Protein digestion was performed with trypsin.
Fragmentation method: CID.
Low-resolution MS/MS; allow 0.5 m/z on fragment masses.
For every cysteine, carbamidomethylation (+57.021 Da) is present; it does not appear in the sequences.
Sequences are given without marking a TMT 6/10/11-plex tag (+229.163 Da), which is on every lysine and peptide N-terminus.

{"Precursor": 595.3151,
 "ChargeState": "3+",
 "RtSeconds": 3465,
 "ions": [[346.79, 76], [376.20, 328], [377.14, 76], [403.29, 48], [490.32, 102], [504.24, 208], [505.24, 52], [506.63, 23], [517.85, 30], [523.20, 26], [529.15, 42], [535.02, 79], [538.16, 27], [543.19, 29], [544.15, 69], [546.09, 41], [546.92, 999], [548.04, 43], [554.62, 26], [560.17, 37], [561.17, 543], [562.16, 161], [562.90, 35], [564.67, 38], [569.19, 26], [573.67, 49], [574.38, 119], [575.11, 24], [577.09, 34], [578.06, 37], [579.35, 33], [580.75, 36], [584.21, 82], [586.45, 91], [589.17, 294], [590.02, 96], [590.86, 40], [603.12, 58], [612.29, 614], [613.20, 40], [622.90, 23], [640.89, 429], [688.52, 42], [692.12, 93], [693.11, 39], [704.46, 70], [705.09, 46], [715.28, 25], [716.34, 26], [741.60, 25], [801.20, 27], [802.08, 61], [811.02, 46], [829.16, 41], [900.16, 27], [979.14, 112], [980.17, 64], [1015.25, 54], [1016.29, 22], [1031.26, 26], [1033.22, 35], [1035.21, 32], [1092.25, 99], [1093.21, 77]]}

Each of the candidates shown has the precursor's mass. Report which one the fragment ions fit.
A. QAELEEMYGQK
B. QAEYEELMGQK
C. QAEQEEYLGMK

B

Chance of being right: 99%
Peak identities:
546.92,b7^2
612.29,b8^2
561.17,y3
640.89,b9^2
376.20,y1
589.17,parent-H2O^3
504.24,y2
562.16,y3 iso1
979.14,b6
490.32,b6^2
1092.25,b7
692.12,y4
1093.21,b7 iso1
377.14,y1 iso1
980.17,b6 iso1
505.24,y2 iso1
693.11,y4 iso1